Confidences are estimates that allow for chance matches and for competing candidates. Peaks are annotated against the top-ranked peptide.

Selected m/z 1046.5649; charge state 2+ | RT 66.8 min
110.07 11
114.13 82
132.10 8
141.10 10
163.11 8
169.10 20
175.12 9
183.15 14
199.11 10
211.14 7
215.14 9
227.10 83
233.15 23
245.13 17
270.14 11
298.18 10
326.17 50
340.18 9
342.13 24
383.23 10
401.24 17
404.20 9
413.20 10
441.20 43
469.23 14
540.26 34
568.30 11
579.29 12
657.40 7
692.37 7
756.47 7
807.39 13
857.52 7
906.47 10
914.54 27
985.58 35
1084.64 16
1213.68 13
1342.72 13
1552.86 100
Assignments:
175.12 → y1+ +R
657.40 → y5+
756.47 → y6+ +V
857.52 → y7+ +T
914.54 → y8+ +G
985.58 → y9+ +A
1084.64 → y10+ +V
1213.68 → y11+ +E
1342.72 → y12+ +E
1552.86 → y14+ +PI
441.20 → b4+
540.26 → b5+ +V
413.20 → a4+
326.17 → internal PEV
340.18 → internal PIE
342.13 → internal DPE
469.23 → internal PIEE
568.30 → internal PIEEV
Top hit: VDPEVPIEEVAGTVQQLIR
Confidence in the match: near certain, 99%
Modifications: none | Elemental formula: C92H154N24O31 | Calculated monoisotopic mass: 2091.1212 Da | Precursor mass error: -2.8 ppm | Backbone bonds with an ion: 11 of 18 | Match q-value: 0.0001 | Order not fixed by the main ion series: V1-E4, P6-I7, Q15-I18

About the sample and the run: The sample was digested using trypsin. Instrument: Q Exactive (fragmentation by HCD).